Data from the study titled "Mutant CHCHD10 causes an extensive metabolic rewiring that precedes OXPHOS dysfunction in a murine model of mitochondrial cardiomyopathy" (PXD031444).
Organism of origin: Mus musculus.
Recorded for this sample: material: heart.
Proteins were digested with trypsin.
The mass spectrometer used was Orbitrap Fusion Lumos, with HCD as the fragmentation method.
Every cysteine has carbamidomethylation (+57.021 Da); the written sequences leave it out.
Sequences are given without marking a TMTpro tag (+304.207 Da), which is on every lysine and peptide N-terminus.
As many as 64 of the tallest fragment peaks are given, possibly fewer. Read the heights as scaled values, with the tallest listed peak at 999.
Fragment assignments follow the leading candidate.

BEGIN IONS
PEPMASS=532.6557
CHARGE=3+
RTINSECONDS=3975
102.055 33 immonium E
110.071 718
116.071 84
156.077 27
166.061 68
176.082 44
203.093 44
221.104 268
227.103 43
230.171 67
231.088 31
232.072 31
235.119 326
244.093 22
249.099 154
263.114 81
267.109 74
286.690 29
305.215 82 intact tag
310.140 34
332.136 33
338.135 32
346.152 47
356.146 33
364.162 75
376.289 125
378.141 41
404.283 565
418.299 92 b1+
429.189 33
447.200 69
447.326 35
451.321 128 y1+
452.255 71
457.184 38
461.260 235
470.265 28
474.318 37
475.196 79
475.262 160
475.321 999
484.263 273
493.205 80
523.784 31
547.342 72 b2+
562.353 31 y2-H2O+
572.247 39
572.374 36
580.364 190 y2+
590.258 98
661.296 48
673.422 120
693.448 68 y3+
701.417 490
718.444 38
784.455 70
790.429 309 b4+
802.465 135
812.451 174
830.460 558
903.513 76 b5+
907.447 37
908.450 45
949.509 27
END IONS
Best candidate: IEQDLLEK - 90%
PTMs: only the fixed ones
Molecular formula: C59[13C]14H124N12[15N]4O22
Precursor error: +1.6 ppm
Backbone bonds with an ion: 6 of 7
Protein's organism: Mus musculus
Order not shown by the fragments: Q3-D4